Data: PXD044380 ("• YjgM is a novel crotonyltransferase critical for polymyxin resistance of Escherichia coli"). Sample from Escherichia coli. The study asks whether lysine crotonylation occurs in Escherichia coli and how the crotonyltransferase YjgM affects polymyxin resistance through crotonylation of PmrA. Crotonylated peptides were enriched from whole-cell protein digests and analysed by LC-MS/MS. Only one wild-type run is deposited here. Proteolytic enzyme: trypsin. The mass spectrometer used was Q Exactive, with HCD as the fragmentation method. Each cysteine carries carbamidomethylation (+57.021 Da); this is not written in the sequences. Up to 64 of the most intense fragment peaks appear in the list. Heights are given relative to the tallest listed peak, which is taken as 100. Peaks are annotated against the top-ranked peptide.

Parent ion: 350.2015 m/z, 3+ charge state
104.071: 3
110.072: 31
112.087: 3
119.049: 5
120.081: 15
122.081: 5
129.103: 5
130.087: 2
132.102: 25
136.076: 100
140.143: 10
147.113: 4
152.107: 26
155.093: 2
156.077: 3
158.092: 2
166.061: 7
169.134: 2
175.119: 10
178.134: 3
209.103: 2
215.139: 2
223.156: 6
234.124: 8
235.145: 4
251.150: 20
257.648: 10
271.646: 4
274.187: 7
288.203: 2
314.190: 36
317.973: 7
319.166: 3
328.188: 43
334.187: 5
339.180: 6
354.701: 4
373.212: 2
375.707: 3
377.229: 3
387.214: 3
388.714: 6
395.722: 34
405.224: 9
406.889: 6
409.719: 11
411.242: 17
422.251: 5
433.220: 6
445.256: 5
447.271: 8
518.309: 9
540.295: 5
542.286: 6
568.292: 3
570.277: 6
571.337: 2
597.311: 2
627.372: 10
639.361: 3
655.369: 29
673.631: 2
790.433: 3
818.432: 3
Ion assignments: y1 +L (132.102) | b2 +LH (251.150) | b3 +K(+68.03) (447.271) | b4 +A (518.309) | b5 +H (655.369) | b5++ (328.188) | b6 +Y (818.432) | b6++ (409.719) | a2 (223.156) | a5 (627.372) | a6 (790.433) | internal AH (209.103) | internal HK(+68.03) (334.187) | internal HK(+68.03)A (405.224) | internal HK(+68.03)AH (542.286) | internal K(+68.03)AHY (568.292) | imm H (110.072) | imm Y (136.076)
Peptide: LHK(+68.03)AHYVL (prob. 90%)
Modified residues: crotonylation on K3 | Molecular formula: C51H77N13O11 | Calculated monoisotopic mass: 1047.5866 Da | Precursor error: -3.7 ppm | Intensity explained: 51% | Protein match: Small ribosomal subunit protein bS6 (rpsF, P0A4D1) | Precursor neutral mass: 1047.583 Da | Termini: one end was not made by the enzyme